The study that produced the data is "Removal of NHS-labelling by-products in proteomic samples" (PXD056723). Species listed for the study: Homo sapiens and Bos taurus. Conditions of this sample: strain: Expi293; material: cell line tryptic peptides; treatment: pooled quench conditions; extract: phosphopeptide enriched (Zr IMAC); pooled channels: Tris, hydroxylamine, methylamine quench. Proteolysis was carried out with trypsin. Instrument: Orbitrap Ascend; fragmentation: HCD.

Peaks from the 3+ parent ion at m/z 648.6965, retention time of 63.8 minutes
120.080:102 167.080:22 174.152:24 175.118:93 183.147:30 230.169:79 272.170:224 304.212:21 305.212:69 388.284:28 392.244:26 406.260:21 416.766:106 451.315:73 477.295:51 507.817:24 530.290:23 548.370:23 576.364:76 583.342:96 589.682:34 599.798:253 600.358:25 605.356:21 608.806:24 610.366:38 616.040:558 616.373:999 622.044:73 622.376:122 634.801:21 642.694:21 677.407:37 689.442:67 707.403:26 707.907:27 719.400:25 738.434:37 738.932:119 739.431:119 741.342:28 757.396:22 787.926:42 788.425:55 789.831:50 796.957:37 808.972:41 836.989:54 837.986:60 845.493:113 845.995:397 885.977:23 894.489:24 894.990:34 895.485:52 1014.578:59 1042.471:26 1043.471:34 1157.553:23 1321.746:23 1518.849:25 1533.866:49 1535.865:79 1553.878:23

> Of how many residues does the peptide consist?
Residue count: 12.

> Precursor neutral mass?
1943.068 Da, the result of (m/z minus 1.00728) times 3.

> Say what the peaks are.
- 451.315: y1 +K[TMTpro]
- 304.212: y2^2 +R
- 416.766: y4^2 +PQ
- 392.244: b1 +[TMTpro]-S
- 605.356: b3 +NV
- 719.400: b5 +GG
- 507.817: y6-98^2
- 1014.578: b8-98
- 616.040: precursor-98^3
- 642.694: precursor-18^3
- 305.212: tag ion
- 616.373: precursor-98^3 13C

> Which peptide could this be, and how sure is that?
[TMTpro]-SNVGGLLS[Phospho]PQRK[TMTpro] - 0.99

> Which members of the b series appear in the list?
b1, b3 and b5.

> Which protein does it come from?
Protein phosphatase EYA3 (EYA3, Q99504, Homo sapiens), residues 431 to 442 (shared; other genes: 1).